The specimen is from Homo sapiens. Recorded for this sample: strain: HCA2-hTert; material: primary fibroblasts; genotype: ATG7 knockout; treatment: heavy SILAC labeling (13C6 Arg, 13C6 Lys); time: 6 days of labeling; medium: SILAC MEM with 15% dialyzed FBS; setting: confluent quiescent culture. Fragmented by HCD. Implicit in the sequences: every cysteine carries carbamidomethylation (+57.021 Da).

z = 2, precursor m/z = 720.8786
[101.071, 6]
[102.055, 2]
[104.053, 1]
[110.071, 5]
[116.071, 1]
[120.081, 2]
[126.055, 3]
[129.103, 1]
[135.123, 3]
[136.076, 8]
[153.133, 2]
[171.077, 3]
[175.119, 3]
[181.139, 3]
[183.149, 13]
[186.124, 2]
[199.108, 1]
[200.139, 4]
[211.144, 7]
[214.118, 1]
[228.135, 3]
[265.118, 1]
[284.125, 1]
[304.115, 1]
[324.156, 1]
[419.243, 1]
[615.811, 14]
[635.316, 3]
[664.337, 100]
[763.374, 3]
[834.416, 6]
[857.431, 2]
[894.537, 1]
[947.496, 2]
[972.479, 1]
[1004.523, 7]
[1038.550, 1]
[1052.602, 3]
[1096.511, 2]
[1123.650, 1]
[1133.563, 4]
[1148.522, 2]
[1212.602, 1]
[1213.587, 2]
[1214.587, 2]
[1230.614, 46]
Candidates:
#1 IPPEGLAQSELMR: very strong
Chemical formula: C62H105N17O20S; Calculated mass: 1439.7442 Da; Intensity explained: 80%; Backbone bonds with an ion: 10 of 12; Protein's organism: Homo sapiens; Measured neutral mass: 1439.743 Da
Ion assignments:
| m/z | ion |
|---|---|
| 101.07 | immonium Q |
| 102.06 | immonium E |
| 104.05 | immonium M |
| 175.12 | y1 |
| 183.15 | a2 |
| 211.14 | b2 |
| 284.13 | PEG internal |
| 324.16 | PPE internal |
| 419.24 | y3 |
| 615.81 | y11++ |
| 635.32 | y5 |
| 664.34 | y12++ |
| 763.37 | y6 |
| 834.42 | y7 |
| 947.50 | y8 |
| 1004.52 | y9 |
| 1133.56 | y10 |
| 1212.60 | y11-H2O |
| 1213.59 | y11-NH3 |
| 1214.59 | y11-NH3 M+1 |
| 1230.61 | y11 |